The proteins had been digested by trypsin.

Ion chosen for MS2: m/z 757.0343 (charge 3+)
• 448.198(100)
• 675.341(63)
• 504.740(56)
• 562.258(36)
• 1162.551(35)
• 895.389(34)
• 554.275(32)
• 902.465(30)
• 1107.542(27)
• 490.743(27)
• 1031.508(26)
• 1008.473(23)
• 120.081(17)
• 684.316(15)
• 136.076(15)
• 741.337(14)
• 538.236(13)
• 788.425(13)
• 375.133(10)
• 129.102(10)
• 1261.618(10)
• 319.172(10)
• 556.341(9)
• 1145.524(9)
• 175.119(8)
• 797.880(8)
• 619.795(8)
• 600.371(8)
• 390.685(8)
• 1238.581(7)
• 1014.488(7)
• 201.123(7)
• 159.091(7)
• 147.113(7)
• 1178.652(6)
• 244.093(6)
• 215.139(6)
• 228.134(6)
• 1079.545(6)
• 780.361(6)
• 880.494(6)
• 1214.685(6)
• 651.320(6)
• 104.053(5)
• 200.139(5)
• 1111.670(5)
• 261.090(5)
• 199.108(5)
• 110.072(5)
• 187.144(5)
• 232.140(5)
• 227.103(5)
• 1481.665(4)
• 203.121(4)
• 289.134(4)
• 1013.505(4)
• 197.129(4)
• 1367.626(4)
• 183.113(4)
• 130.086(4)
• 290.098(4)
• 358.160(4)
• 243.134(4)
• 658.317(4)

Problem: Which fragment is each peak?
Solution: {"175.119": "y1", "232.140": "y2", "319.172": "y3", "562.258": "y5", "675.341": "y6", "788.425": "y7", "902.465": "y8", "1031.508": "y9", "1162.551": "y10", "1261.618": "y11", "538.236": "b4", "651.320": "b5", "780.361": "b6", "390.685": "b6^2", "895.389": "b7", "448.198": "b7^2", "1008.473": "b8", "504.740": "b8^2", "1107.542": "b9", "554.275": "b9^2", "1238.581": "b10", "619.795": "b10^2", "1367.626": "b11", "684.316": "b11^2", "1481.665": "b12", "741.337": "b12^2", "797.880": "b13^2", "658.317": "y6-NH3", "1013.505": "y9-H2O", "1014.488": "y9-NH3", "1145.524": "y10-NH3", "1079.545": "a9", "200.139": "int NI-CO", "215.139": "int IE-CO", "228.134": "int NI", "243.134": "int IE", "244.093": "int EN", "261.090": "int ME", "358.160": "int IED", "375.133": "int MEN", "104.053": "imm(M)", "110.072": "imm(H)"}

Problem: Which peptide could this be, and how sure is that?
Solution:
  DREHIEDIVMENILNESGR, 99%

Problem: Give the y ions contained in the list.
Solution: y1, y2, y3, y5, y6, y7, y8, y9, y10 and y11.

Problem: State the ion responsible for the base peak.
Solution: Assignment for m/z 448.198: b7^2, i.e. the first 7 residues (DREHIED), charge 2+.

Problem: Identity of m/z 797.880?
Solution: What appears at m/z 797.880 is b13^2, namely the first 13 residues (DREHIEDIVMENI), charge 2+.

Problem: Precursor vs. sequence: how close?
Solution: Computed m/z 757.0341, giving +0.3 ppm error.